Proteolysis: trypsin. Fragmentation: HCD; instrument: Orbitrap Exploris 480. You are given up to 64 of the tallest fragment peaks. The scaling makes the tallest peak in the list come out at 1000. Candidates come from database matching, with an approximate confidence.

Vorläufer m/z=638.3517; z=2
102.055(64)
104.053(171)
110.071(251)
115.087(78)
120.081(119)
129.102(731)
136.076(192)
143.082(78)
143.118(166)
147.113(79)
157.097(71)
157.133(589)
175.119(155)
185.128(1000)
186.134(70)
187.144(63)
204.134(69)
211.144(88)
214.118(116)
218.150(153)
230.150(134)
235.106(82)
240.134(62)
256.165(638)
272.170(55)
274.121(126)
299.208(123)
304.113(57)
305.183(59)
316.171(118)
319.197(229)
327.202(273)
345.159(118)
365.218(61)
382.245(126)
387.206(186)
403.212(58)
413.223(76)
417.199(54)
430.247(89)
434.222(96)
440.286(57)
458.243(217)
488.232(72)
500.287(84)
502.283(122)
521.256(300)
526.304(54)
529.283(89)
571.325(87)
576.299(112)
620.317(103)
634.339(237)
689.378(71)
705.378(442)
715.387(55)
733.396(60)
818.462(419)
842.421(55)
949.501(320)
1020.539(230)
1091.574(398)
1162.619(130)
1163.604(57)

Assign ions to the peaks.
218.150 (y2) | 319.197 (y3) | 434.222 (y4) | 521.256 (y5) | 634.339 (y6) | 705.378 (y7) | 818.462 (y8) | 949.501 (y9) | 1020.539 (y10) | 1091.574 (y11) | 1162.619 (y12) | 185.128 (b2) | 256.165 (b3) | 327.202 (b4) | 458.243 (b5) | 571.325 (b6) | 417.199 (y4-NH3) | 157.133 (a2) | 299.208 (a4) | 430.247 (a5) | 115.087 (AA-CO internal) | 143.082 (AA internal) | 214.118 (AAA internal) | 230.150 (TK internal) | 274.121 (AAM internal) | 304.113 (SDT internal) | 316.171 (AML internal) | 345.159 (AAAM internal) | 387.206 (AAML internal) | 104.053 (imm(M)) | 186.134 (b2 isotope)

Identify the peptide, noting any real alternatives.
1. LAAAMLALSDTKA | 99%

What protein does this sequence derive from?
Phospholipid/glycerol acyltransferase (Pden_2936, A1B676), residues 198 to 210.

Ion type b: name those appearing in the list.
b2, b3, b4, b5 and b6.